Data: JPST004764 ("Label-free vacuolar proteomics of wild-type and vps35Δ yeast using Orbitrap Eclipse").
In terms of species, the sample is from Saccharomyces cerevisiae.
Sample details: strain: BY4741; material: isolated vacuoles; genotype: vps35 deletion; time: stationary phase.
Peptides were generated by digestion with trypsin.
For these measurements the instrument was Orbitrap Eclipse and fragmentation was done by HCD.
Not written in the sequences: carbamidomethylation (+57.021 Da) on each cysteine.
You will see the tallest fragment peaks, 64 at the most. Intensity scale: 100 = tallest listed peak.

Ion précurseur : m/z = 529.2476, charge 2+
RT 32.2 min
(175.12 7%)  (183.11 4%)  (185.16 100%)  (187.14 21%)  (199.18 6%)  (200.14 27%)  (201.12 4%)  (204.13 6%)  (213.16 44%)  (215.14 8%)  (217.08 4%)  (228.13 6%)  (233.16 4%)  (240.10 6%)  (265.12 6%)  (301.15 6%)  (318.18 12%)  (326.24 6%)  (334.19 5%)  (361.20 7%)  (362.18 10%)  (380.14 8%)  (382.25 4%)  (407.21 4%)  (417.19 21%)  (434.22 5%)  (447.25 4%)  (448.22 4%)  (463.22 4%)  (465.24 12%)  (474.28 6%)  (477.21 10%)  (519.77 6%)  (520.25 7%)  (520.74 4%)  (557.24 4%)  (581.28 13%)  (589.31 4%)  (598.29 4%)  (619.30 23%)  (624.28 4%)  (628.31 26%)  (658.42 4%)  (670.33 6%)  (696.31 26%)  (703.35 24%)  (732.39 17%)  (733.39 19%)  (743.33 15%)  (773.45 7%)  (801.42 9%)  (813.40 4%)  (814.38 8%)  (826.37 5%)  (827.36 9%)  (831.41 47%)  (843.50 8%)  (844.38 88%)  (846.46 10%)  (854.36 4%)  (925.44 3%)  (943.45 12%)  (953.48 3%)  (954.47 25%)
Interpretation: [Gln->pyro-Glu]-QIHDFMQR
Estimated probability: 90%
PTMs: cyclisation to pyroglutamate on the N-terminus; Calculated mass: 1056.4811 Da; Intensity explained: 12%; Protein: Monoglyceride lipase (YJU3, P28321); Taxon: Saccharomyces cerevisiae; Precursor neutral mass: 1056.481 Da; Stretches of unproven order: Q1-I2, M6-Q7
Peak identities: 696.31: y5; 417.19: y6²⁺; 581.28: y4; 477.21: b4; 362.18: b3; 175.12: y1; 434.22: y3; 334.19: a3; 624.28: b5
Likely also present: VIILGDSGVGK [z=2] - 204.13: y2; 213.16: b2; 326.24: b3; 447.25: y5; 619.30: y7; 732.39: y8